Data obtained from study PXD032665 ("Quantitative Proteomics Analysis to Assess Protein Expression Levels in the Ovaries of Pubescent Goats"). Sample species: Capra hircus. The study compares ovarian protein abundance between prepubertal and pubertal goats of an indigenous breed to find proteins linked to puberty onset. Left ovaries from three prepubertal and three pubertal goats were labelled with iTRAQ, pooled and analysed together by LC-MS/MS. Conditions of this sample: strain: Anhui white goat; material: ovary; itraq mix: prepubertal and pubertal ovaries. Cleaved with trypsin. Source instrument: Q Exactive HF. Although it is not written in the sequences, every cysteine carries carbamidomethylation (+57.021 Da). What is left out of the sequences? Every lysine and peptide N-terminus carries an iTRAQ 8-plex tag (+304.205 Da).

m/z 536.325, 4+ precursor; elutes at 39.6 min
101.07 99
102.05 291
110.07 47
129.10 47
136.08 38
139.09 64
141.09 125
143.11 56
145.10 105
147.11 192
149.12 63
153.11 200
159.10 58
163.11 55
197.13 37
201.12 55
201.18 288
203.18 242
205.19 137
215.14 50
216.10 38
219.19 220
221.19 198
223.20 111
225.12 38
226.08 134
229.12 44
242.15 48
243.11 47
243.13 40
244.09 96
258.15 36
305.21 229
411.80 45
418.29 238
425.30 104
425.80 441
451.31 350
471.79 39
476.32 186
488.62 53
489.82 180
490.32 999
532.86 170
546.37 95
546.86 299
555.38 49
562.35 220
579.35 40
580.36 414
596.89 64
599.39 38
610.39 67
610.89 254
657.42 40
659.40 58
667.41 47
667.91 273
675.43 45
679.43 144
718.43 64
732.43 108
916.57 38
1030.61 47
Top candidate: LKELQNEVEK
Match confidence: 0.99
Mods: only the fixed ones; Chemical formula: C74[13C]21H164N23[15N]3O28; Theoretical neutral mass: 2141.2824 Da; Bond coverage: 9 of 9; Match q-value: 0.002
Matched peaks:
* 451.31 = y1
* 580.36 = y2
* 679.43 = y3
* 418.29 = b1
* 425.80 = b2^2+
* 490.32 = b3^2+
* 546.86 = b4^2+
* 610.89 = b5^2+
* 667.91 = b6^2+
* 732.43 = b7^2+
* 562.35 = y2-18
* 659.40 = b6-17^2+
* 216.10 = NE-28 internal
* 226.08 = NE-18 internal
* 229.12 = EV internal
* 242.15 = LQ internal
* 243.11 = QN internal
* 244.09 = NE internal
* 657.42 = KEL-18 internal
* 675.43 = KEL internal
* 101.07 = imm Q
* 102.05 = imm E
* 305.21 = cleaved tag